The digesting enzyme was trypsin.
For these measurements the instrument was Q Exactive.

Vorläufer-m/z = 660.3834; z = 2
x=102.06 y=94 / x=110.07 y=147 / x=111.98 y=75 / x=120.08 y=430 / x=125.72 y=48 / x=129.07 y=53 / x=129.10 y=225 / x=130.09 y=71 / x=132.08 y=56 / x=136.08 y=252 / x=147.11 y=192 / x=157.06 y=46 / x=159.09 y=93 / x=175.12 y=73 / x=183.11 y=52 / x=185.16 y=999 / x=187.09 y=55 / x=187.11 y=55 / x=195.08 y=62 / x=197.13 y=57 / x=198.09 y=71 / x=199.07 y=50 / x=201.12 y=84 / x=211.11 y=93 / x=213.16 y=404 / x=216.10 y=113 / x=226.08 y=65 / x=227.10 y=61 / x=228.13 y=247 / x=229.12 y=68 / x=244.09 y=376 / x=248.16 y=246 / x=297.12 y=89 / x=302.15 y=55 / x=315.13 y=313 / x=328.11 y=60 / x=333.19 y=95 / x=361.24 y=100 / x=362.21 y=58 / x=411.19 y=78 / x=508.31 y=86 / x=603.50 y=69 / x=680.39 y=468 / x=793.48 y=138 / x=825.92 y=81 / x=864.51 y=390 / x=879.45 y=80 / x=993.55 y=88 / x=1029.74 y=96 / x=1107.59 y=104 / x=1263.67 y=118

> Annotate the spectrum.
m/z 147.11: y1+ +K
m/z 248.16: y2+ +T
m/z 361.24: y3+ +L
m/z 508.31: y4+ +F
m/z 680.39: y6+ +AT
m/z 793.48: y7+ +I
m/z 864.51: y8+ +A
m/z 993.55: y9+ +E
m/z 1107.59: y10+ +N
m/z 213.16: b2+ +VL
m/z 129.10: y1-H2O+
m/z 130.09: y1-NH3+
m/z 185.16: a2+
m/z 216.10: internal-NE-CO
m/z 226.08: internal-NE-H2O
m/z 228.13: internal-LN
m/z 244.09: internal-NE
m/z 315.13: internal-NEA
m/z 362.21: internal-TFL
m/z 102.06: imm(E)
m/z 120.08: imm(F)

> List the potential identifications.
VLNEAIATFLTK
Est. probability: 0.99

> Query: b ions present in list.
b2.